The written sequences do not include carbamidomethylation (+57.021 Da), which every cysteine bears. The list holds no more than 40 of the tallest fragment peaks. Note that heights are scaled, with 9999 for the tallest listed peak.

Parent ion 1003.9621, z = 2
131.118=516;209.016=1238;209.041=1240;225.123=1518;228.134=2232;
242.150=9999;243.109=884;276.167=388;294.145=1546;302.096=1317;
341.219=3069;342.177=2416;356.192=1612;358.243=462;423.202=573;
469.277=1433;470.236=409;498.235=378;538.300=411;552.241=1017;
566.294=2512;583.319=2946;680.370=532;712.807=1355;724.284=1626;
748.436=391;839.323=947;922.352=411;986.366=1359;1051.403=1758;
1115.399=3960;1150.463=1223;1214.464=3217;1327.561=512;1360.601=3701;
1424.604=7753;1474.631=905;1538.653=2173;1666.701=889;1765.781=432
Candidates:
1. IQVQNPIVEM(+15.99)DGDEM(+15.99)TR (0.99)
Modifications: oxidation on M10 and oxidation on M15
Precursor error: +0.6 ppm
Explained intensity: 90%
Cleavages seen: 13 of 16
Observed mass: 2005.910 Da
Ions assigned:
131.118=516 = ?;209.016=1238 = ?;209.041=1240 = ?;225.123=1518 = b2-NH3;228.134=2232 = internal QV;
242.150=9999 = b2;243.109=884 = internal QN;276.167=388 = y2;294.145=1546 = ?;302.096=1317 = internal GDE;
341.219=3069 = b3;342.177=2416 = internal VQN;356.192=1612 = internal QVQ;358.243=462 = ?;423.202=573 = y3;
469.277=1433 = b4;470.236=409 = internal QVQN;498.235=378 = ?;538.300=411 = ?;552.241=1017 = y4;
566.294=2512 = b5-NH3;583.319=2946 = b5;680.370=532 = b6;712.807=1355 = y12²⁺;724.284=1626 = y6;
748.436=391 = ?;839.323=947 = y7;922.352=411 = y8-CH4SO;986.366=1359 = y8;1051.403=1758 = y9-CH4SO;
1115.399=3960 = y9;1150.463=1223 = y10-CH4SO;1214.464=3217 = y10;1327.561=512 = y11;1360.601=3701 = y12-CH4SO;
1424.604=7753 = y12;1474.631=905 = ?;1538.653=2173 = y13;1666.701=889 = y14;1765.781=432 = y15

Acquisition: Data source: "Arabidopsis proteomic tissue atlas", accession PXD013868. In terms of species, the sample is from Arabidopsis thaliana. Conditions of this sample: strain: Columbia-0; genotype: wild type. Cleaved with trypsin. Instrument = Q Exactive HF; fragmentation = HCD.